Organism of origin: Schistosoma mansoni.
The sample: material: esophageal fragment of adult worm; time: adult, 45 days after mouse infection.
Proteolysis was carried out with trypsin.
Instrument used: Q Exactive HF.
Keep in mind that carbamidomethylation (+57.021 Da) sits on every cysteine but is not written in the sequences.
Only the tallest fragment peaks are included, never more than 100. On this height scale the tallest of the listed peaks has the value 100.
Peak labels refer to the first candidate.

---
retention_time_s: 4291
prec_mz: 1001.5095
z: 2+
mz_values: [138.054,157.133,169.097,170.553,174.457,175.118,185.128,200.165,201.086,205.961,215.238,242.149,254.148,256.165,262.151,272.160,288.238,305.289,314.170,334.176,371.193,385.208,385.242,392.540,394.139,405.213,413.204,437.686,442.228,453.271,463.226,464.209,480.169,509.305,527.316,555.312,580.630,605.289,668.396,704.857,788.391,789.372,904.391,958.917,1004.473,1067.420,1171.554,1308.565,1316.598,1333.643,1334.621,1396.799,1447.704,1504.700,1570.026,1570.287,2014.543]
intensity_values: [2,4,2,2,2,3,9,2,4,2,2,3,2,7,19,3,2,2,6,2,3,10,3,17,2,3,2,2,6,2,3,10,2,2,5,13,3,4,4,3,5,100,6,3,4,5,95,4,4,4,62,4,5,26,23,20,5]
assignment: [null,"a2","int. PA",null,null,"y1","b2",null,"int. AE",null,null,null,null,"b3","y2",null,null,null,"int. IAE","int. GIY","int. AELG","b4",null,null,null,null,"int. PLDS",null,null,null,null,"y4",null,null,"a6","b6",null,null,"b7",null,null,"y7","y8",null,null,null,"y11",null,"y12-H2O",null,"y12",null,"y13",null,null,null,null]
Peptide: AIAELGIYPAVDPLDSN(deam)SR (firm)
Calculated monoisotopic mass: 2001.0055 Da
Matched intensity: 68%
Backbone bonds with an ion: 11 of 18
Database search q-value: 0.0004
From protein: ATP synthase subunit beta (A0A3Q0KEM2)
Taxon: Schistosoma mansoni
Measured neutral mass: 2001.004 Da
Residues whose order the peaks leave open: A1-I2, L5-G6, P9-V11, P13-D15, S16-N17